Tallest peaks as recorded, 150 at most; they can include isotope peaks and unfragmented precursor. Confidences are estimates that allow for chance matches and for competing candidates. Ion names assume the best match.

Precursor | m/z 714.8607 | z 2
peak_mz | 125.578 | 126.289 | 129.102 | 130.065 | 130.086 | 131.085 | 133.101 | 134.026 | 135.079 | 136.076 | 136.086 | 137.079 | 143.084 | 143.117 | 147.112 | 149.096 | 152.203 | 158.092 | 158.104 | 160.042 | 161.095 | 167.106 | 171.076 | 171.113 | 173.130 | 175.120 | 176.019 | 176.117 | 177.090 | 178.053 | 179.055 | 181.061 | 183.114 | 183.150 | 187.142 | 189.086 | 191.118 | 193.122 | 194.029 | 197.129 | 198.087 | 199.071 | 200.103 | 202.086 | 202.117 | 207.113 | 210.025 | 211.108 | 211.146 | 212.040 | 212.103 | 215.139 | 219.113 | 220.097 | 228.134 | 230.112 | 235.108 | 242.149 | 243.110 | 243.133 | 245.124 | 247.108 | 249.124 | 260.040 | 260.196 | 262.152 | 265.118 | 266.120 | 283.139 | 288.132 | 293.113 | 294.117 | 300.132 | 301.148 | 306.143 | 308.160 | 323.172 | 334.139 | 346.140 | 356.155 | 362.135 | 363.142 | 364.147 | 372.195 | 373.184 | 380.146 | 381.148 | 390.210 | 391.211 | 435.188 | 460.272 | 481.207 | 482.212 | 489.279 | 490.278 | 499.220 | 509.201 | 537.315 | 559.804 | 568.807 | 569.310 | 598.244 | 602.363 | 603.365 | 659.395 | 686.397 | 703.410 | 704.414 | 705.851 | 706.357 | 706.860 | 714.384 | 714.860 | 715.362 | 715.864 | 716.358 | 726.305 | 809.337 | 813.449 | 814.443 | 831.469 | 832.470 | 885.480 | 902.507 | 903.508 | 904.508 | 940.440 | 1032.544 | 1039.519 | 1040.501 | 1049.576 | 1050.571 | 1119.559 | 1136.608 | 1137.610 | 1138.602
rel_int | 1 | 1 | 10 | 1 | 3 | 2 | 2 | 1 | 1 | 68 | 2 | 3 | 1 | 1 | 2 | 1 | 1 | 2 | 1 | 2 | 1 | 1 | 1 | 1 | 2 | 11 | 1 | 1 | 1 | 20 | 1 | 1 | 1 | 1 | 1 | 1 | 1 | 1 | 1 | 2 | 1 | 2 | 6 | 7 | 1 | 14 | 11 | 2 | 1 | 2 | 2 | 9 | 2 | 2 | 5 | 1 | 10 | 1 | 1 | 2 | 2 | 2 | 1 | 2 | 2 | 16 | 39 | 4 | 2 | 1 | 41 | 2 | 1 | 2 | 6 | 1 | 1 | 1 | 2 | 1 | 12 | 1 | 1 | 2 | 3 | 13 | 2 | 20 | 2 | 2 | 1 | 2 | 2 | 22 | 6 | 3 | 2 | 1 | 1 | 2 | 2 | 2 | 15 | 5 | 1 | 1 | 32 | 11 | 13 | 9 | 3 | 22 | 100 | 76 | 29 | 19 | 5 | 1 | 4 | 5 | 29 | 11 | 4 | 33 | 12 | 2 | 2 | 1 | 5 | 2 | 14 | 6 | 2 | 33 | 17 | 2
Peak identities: y1 +R (175.120), y2 +S (262.152), y3 +Q (390.210), y4 +V (489.279), y5 +L (602.363), y6 +T (703.410), y7 +Q (831.469), y8 +A (902.507), y9 +F (1049.576), y10 +S (1136.608), y10^2 (568.807), b2 +YE (293.113), b3 +S (380.146), b6 +FAQ (726.305), b8 +TL (940.440), b9 +V (1039.519), y1-NH3 (158.092), y2-NH3 (245.124), y3-H2O (372.195), y3-NH3 (373.184), y7-NH3 (814.443), y8-NH3 (885.480), y9-NH3 (1032.544), y10-H2O^2 (559.804), b3-H2O (362.135), b4-H2O (509.201), a2 (265.118), parent-H2O^2 (705.851), parent^2 (714.860), internal TL-CO (187.142), internal FA-CO (191.118), internal TL-H2O (197.129), internal AQ (200.103), internal SF-CO (207.113), internal QT-H2O (212.103), internal TL (215.139), internal FA (219.113), internal VQ (228.134), internal QT (230.112), internal SF (235.108), internal SFA (306.143), internal ESFA (435.188), imm(Y) (136.076), imm(Y) M+1 (137.079), a2 M+1 (266.120), b2 M+1 (294.117), b3-H2O M+1 (363.142), b3 M+1 (381.148), y3 M+1 (391.211), y4 M+1 (490.278), y10^2 M+1 (569.310), y5 M+1 (603.365), y6 M+1 (704.414), parent-H2O^2 M+1 (706.357), parent-H2O^2 M+2 (706.860), parent^2 M+1 (715.362), parent^2 M+2 (715.864), y7 M+1 (832.470), y8 M+1 (903.508), y8 M+2 (904.508), y9 M+1 (1050.571), y10 M+1 (1137.610)
Top hit: YESFAQTLVQSR
Match confidence: 99%
PTMs: none
Monoisotopic mass: 1427.7045 Da
Precursor mass error: +1.6 ppm
Matched intensity: 81%
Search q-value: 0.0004
Protein match: Cell division cycle protein 48 (cdcD, P90532)
Order taken from the database: Y1-E2

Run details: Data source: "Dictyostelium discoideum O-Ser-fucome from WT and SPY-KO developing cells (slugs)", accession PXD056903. This sample is of Dictyostelium discoideum origin. O-fucosylated proteins of Dictyostelium discoideum slugs were captured by immunoprecipitation with anti-O-Ser-fucose antibodies. Wild-type AX3 was compared with a spy knockout lacking the O-fucosyltransferase, using three biological replicates with three technical replicates each. Sample conditions: strain: AX3; genotype: wild type; treatment: immunoprecipitation with anti-O-Ser-fucose antibody; extract: anti-FOS immunoprecipitate. Proteolytic enzyme: trypsin. Fragmentation: HCD; instrument: Q Exactive Plus.